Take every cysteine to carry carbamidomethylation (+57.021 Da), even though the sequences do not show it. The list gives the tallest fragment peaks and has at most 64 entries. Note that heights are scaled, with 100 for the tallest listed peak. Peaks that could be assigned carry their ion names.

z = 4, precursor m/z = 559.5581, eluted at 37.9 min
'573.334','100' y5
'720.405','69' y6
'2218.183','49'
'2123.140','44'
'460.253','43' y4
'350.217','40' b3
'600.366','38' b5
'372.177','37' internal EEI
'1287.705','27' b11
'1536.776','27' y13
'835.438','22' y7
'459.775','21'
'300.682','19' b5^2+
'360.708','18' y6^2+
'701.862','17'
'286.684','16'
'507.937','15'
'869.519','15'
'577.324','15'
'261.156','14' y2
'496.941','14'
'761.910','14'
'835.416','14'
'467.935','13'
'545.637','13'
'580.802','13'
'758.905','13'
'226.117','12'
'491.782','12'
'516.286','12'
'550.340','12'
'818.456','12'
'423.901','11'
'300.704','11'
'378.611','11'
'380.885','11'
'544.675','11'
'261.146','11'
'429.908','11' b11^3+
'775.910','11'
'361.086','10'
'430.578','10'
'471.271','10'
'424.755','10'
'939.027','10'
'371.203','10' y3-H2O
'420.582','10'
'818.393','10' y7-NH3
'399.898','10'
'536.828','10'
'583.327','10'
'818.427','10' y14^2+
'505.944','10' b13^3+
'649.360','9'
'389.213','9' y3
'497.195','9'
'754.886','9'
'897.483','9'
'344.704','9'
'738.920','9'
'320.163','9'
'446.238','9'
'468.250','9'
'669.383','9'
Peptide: IHVLHVTTKEEIDFLAQNK - 99%
Theoretical neutral mass: 2234.2059 Da; Bonds covered: 10 of 18; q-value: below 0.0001; Protein: Dihydroorotase (CCNA_00392, A0A0H3C5S1); Protein's organism: Caulobacter vibrioides; Residues the ladder does not order: I1-V3, L4-H5, T7-E11, N18-K19

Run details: Organism(s): Caulobacter vibrioides NA1000. Conditions of this sample: strain: NA1000; material: whole cells. The proteins were cleaved with trypsin. Which instrument? timsTOF Pro.